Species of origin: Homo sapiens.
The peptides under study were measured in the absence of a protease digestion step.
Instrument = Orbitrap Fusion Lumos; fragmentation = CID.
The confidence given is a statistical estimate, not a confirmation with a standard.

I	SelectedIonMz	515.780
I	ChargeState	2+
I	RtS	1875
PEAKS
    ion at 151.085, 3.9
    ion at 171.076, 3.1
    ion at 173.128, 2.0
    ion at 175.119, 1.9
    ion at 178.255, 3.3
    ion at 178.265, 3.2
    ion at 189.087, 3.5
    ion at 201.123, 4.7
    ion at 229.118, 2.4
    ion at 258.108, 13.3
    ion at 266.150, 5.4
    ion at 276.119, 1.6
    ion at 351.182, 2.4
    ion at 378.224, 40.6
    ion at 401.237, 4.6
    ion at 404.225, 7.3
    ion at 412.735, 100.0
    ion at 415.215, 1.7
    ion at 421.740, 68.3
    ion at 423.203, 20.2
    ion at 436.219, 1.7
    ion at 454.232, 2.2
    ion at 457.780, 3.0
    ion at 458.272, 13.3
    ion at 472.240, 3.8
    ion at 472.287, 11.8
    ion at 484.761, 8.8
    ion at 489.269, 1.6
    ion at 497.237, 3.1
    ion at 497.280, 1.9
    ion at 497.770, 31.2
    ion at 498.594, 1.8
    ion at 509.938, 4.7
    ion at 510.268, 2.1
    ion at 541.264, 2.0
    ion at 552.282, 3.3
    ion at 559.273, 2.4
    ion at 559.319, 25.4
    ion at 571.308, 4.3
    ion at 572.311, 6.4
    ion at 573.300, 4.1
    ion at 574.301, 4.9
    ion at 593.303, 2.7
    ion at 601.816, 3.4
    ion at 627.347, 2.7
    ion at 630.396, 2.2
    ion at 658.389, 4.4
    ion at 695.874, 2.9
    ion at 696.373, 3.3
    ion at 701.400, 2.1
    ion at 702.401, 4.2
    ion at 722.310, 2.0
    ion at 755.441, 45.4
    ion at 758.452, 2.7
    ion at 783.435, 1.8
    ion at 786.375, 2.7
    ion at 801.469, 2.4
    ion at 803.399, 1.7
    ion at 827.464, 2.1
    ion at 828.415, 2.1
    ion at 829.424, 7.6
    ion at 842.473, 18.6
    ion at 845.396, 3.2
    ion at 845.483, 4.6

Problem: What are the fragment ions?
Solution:
175.12  y1
472.29  y4
559.32  y5
658.39  y6
755.44  y7
378.22  y7++
842.47  y8
421.74  y8++
189.09  b2
276.12  b3
472.24  b5
559.27  b6
412.74  y8-H2O++
171.08  b2-H2O
258.11  b3-H2O
454.23  b5-H2O
541.26  b6-H2O
173.13  int. IS-CO
201.12  int. IS

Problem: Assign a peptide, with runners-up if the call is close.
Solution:
1) STSPVSPISR, probability 0.99
Likely also present: NASQLITQR/2 at m/z 515.79, with y3 404.23, b6 627.35, y5 630.40, y6 758.45, y7 845.48